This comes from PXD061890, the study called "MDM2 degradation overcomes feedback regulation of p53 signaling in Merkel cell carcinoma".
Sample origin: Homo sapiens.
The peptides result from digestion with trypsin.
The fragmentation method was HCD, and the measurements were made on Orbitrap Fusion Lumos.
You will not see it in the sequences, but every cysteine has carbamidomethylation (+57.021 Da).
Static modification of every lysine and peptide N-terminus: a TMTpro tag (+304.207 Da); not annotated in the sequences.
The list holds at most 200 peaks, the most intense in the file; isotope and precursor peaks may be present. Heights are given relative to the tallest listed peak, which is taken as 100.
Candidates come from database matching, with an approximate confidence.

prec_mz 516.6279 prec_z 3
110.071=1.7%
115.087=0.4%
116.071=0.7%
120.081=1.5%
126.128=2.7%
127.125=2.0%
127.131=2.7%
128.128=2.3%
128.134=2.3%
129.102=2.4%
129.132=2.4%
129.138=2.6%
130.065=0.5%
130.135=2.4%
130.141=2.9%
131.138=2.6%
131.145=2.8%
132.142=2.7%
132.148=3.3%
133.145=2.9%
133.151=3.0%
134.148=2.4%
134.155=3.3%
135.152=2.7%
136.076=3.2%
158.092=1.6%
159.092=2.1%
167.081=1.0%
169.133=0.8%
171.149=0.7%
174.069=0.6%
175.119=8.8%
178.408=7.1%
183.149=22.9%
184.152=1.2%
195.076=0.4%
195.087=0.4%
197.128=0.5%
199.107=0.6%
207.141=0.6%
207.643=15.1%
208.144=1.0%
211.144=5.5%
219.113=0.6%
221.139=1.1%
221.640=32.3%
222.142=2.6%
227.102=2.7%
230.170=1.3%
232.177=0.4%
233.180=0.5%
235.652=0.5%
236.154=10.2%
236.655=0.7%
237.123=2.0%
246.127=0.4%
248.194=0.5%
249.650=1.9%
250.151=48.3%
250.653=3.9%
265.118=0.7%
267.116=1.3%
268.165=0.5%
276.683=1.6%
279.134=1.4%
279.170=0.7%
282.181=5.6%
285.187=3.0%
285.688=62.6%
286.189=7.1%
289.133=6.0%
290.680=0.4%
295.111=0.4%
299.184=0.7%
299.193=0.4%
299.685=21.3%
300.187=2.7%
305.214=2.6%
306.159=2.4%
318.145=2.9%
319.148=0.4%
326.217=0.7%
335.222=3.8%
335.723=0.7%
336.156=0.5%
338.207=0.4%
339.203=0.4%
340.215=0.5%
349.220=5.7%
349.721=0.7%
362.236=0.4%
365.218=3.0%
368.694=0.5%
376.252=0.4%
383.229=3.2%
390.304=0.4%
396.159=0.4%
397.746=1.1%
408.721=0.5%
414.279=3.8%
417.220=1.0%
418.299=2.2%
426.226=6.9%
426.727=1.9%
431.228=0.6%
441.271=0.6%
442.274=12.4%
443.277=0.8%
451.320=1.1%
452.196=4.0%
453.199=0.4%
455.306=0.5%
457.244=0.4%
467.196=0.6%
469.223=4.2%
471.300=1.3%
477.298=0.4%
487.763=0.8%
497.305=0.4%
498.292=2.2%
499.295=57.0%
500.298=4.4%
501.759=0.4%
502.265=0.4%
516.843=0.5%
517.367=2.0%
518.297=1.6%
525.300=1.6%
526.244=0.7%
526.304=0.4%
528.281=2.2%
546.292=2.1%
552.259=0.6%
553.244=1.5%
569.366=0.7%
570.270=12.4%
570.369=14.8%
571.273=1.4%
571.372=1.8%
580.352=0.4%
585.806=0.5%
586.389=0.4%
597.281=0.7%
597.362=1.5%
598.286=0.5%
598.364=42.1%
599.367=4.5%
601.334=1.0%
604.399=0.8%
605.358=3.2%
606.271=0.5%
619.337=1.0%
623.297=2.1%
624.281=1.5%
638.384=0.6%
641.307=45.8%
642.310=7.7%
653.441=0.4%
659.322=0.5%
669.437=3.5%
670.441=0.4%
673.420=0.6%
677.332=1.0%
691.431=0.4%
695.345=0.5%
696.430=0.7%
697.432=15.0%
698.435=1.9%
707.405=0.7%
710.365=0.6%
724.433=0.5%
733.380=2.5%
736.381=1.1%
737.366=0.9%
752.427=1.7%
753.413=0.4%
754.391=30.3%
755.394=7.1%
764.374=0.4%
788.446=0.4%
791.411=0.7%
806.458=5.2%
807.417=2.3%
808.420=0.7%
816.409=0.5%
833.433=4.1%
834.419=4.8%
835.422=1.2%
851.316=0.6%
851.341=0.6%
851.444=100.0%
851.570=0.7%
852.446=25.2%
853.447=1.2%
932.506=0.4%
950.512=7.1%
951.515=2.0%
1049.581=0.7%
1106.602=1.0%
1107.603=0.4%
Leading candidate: HGVVPLATYMR
Confidence: secure
Monoisotopic mass: 1546.8615 Da; Protein match: Large ribosomal subunit protein eL21 (RPL21, P46778); Residues: 22-32; Taxon: Homo sapiens; Precursor neutral mass: 1546.862 Da; Stretches of unproven order: none
Assignments: y7 = 851.444; b2 = 499.295; b2²⁺ = 250.151; y5 = 641.307; b3 = 598.364; b1²⁺ = 221.640; y6 = 754.391; y7+i = 852.446; int. PL-CO = 183.149; b3²⁺ = 299.685; b4 = 697.432; a3 = 570.369; b1 = 442.274; y4 = 570.270; y1 = 175.119; y5+i = 642.310; y8 = 950.512; y6+i = 755.394; y7²⁺ = 426.226; y2-NH3 = 289.133; b4²⁺ = 349.220; int. PLA = 282.181; int. PL = 211.144; y7-NH3 = 834.419; b3+i = 599.367; b2+i = 500.298; y3 = 469.223; y7-H2O = 833.433; y3-NH3 = 452.196; b2²⁺+i = 250.653; a1 = 414.279; a4 = 669.437; tag reporter = 132.148; tag reporter = 134.155; Imm-Y = 136.076; int. PLAT = 383.229; tag reporter = 133.151; tag reporter = 130.141; tag reporter = 133.145; int. ATY-H2O = 318.145; tag reporter = 131.145; tag reporter = 127.131; tag reporter = 132.142; tag reporter = 135.152; tag reporter = 126.128; b3²⁺+i = 300.187; tag reporter = 129.138; tag reporter = 131.138; whole tag = 305.214; b1²⁺+i = 222.142; tag reporter = 130.135; tag reporter = 134.148; tag reporter = 129.132; y2 = 306.159; tag reporter = 128.128; tag reporter = 128.134; int. PLATY = 546.292; y5-H2O = 623.297; tag reporter = 127.125; int. TY-CO = 237.123; y8+i = 951.515; b4+i = 698.435; y7²⁺+i = 426.727; a3+i = 571.372; Imm-H = 110.071; y1-NH3 = 158.092; y5-NH3 = 624.281; y4-NH3 = 553.244; y4+i = 571.273; a2 = 471.300; int. YM-CO = 267.116; int. PL-CO+i = 184.152; y7+2i = 853.447; y7-NH3+i = 835.422; y6-H2O = 736.381; b5²⁺ = 397.746; y7-H2O²⁺ = 417.220; int. PLATYM = 677.332; y10 = 1106.602; y6-NH3 = 737.366; b1+i = 443.277; int. VP-CO = 169.133; b4²⁺+i = 349.721; y9 = 1049.581; int. TY = 265.118; y4-H2O = 552.259; int. ATYM = 467.196; y6-H2O²⁺ = 368.694; int. ATY = 336.156; b4-H2O²⁺ = 340.215; int. VP = 197.128; y10+i = 1107.603; b3-H2O²⁺ = 290.680; b3-H2O = 580.352; int. YM = 295.111; a4+i = 670.441; y3-NH3+i = 453.199; y8-H2O = 932.506; int. TYM = 396.159; int. ATY-H2O+i = 319.148